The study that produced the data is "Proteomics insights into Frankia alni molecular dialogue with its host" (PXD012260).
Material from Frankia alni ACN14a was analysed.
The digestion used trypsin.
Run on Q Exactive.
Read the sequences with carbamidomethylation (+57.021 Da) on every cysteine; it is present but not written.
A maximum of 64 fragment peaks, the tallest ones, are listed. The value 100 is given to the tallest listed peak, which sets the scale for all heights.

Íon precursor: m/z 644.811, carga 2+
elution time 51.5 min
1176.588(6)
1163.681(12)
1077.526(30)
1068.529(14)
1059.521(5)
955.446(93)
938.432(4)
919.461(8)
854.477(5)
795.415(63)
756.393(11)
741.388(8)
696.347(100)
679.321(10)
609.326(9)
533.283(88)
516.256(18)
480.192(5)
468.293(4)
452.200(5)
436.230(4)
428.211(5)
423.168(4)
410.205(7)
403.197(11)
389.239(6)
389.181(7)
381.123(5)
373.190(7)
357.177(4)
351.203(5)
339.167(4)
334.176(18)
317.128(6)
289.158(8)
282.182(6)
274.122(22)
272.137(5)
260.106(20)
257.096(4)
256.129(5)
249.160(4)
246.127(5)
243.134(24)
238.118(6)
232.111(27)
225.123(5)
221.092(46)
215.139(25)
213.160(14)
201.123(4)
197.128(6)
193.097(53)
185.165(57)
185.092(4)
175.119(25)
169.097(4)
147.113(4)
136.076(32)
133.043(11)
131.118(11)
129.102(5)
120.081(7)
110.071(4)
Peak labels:
y1 +R	175.119
y2 +N	289.158
y3 +F	436.230
y4 +P	533.283
y5 +Y	696.347
y6 +V	795.415
y7 +C	955.446
y8 +I	1068.529
b2 +GY	221.092
b3 +I	334.176
y2-NH3	272.137
y4-NH3	516.256
y5-NH3	679.321
a2	193.097
int CV-CO	232.111
int IC-CO	246.127
int CV	260.106
int IC	274.122
int ICV	373.190
int CVY	423.168
Imm-F	120.081
Imm-C(cam)	133.043
Imm-Y	136.076
Best match: GYICVYPFNR - very strong
Bonds covered: 8 of 9 | Measured neutral mass: 1287.607 Da
Likely also present: ELVPSATAPVILSADHLAK/3 at m/z 644.70, with y1 147.113, b2 243.134, y4 468.293, y7 741.388, y8 854.477, y11 1163.681